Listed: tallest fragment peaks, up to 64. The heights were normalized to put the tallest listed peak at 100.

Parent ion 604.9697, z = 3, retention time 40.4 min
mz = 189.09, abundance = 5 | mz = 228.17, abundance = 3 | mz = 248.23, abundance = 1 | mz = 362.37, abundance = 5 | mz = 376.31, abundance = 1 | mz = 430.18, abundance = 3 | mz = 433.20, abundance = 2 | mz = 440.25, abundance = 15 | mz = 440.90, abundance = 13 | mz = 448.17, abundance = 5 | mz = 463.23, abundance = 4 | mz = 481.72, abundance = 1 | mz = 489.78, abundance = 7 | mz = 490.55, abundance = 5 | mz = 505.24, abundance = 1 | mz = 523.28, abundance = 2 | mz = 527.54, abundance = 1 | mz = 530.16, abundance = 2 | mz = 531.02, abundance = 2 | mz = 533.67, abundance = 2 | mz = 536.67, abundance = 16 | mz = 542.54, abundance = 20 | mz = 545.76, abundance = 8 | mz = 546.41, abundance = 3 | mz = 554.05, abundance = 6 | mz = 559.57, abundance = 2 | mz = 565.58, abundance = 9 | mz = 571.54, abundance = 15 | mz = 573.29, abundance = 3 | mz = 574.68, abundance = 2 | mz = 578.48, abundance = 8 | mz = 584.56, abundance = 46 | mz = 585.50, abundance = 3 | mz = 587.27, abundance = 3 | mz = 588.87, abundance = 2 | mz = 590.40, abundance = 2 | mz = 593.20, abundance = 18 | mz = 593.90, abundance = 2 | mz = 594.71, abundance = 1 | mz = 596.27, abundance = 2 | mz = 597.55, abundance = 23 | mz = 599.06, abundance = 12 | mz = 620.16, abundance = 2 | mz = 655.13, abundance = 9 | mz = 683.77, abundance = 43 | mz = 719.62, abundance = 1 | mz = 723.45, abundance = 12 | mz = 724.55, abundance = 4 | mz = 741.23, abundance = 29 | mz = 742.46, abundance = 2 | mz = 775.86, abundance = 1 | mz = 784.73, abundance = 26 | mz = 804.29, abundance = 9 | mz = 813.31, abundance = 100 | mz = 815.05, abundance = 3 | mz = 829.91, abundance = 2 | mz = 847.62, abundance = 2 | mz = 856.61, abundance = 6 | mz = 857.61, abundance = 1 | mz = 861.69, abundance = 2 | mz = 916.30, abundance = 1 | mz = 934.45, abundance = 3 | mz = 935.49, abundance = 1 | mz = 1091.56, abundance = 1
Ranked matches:
#1 TSGSDGDSQVRPYSK[TMT6plex]	0.99
Formula: C72[13C]4H122N21[15N]O29; Precursor error: +1.1 ppm; Intensity explained: 68%; Bond coverage: 12 of 14; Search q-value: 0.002; Protein: Choline transporter-like protein (PAPYR_9666, A0ABQ8U7T5); Protein's organism: Paratrimastix pyriformis; Residues whose order the peaks leave open: P12-Y13, S14-K15
Peak annotations:
813.31,y13²⁺
683.77,y10²⁺
741.23,y11²⁺
784.73,y12²⁺
597.55,y8²⁺
542.54,y13³⁺
440.25,y5²⁺
571.54,y14³⁺
723.45,y4
599.06,prec-H2O³⁺
804.29,y13-H2O²⁺ or y13-NH3²⁺
655.13,y9²⁺
545.76,b11²⁺
489.78,y6²⁺
856.61,y14²⁺
554.05,y7²⁺
362.37,y4²⁺
448.17,b5
189.09,b2
724.55,y4+i
463.23,y2
228.17,b3-H2O
430.18,b5-H2O
934.45,b10
620.16,b7
935.49,b10+i

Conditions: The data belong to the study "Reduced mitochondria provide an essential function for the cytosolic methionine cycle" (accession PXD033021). Species: Paratrimastix pyriformis. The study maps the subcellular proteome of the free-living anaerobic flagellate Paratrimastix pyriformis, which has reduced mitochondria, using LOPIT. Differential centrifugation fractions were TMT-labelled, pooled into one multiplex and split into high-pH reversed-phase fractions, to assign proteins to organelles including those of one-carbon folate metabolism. Sample details: material: cells; tmt channels: differential centrifugation subcellular fractions (LOPIT). Proteolytic enzyme: trypsin. Mass spectrometer: Orbitrap Fusion. Fragmentation method: CID. Fragment m/z values are accurate only to about 0.5.